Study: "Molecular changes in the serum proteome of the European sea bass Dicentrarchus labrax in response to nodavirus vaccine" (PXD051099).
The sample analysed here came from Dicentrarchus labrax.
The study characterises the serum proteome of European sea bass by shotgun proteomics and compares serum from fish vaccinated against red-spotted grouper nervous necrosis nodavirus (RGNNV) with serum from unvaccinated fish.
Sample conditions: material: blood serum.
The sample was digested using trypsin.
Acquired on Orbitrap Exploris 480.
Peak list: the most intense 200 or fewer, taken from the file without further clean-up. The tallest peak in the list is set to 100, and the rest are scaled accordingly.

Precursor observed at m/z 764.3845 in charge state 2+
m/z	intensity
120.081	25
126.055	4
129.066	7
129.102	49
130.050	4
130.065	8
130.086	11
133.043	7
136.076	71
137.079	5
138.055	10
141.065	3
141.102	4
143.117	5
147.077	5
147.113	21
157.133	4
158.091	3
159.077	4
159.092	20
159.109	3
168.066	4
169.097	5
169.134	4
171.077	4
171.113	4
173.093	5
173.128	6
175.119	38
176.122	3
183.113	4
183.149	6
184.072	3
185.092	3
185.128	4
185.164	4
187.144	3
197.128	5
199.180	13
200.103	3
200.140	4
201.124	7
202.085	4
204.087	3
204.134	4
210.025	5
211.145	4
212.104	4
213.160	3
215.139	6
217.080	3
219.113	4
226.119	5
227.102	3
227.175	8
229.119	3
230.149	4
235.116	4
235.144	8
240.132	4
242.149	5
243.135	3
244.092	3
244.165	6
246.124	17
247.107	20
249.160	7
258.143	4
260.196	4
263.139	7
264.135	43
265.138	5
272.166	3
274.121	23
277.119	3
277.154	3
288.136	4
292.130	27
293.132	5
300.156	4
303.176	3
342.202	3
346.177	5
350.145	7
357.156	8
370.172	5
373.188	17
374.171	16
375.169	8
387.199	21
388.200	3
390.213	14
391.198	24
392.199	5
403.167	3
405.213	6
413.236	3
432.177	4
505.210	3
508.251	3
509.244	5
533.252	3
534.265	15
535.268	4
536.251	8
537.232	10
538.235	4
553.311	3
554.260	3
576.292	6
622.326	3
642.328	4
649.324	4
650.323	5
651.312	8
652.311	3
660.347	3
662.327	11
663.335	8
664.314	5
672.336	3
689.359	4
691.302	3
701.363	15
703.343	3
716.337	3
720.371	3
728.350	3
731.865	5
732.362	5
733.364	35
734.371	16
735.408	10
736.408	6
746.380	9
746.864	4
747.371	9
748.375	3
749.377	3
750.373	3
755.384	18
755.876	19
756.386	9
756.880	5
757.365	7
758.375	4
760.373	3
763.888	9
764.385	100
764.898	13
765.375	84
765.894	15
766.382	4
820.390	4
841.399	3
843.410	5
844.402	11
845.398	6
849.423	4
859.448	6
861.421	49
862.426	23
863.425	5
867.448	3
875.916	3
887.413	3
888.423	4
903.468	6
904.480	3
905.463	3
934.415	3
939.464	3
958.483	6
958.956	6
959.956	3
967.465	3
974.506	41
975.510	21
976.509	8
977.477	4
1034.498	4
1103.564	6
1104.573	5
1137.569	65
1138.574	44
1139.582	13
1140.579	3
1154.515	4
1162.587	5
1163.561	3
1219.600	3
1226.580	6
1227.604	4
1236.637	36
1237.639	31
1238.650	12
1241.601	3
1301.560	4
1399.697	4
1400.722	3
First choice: QYVYLQAQFPDR [high, 99%]
PTMs: none; Formula: C71H102N18O20; Monoisotopic mass: 1526.7518 Da; Matched intensity: 54%; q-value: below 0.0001; Protein's organism: Dicentrarchus labrax; Observed mass: 1526.754 Da; Residues whose order the peaks leave open: P10-D11
Peak annotations: 120.081 (F immonium) | 136.076 (Y immonium) | 137.079 (Y immonium isotope) | 158.091 (y1-NH3) | 175.119 (y1) | 176.122 (y1 isotope) | 200.103 (int. QA) | 235.144 (int. YV-CO) | 242.149 (int. LQ) | 249.160 (int. YL-CO) | 263.139 (int. YV) | 264.135 (a2) | 265.138 (a2 isotope) | 274.121 (b2-H2O) | 277.154 (int. YL) | 292.130 (b2) | 293.132 (b2 isotope) | 370.172 (y3-NH3) | 373.188 (b3-H2O) | 374.171 (b3-NH3) | 387.199 (y3) | 388.200 (y3 isotope) | 391.198 (b3) | 392.199 (b3 isotope) | 405.213 (int. YLQ) | 534.265 (y4) | 535.268 (y4 isotope) | 536.251 (b4-H2O) | 537.232 (b4-NH3) | 538.235 (b4-NH3 isotope) | 554.260 (b4) | 650.323 (b5-NH3) | 662.327 (y5) | 663.335 (y5 isotope) | 716.337 (y6-NH3) | 733.364 (y6) | 734.371 (y6 isotope) | 755.384 (parent-H2O²⁺) | 755.876 (parent-NH3²⁺) | 764.385 (parent²⁺) | 843.410 (y7-H2O) | 844.402 (y7-NH3) | 845.398 (y7-NH3 isotope) | 861.421 (y7) | 862.426 (y7 isotope) | 863.425 (y7 2nd isotope) | 974.506 (y8) | 975.510 (y8 isotope) | 976.509 (y8 2nd isotope) | 977.477 (b8-NH3) | 1137.569 (y9) | 1138.574 (y9 isotope) | 1139.582 (y9 2nd isotope) | 1140.579 (y9 3rd isotope) | 1219.600 (y10-NH3) | 1236.637 (y10) | 1237.639 (y10 isotope) | 1238.650 (y10 2nd isotope) | 1399.697 (y11)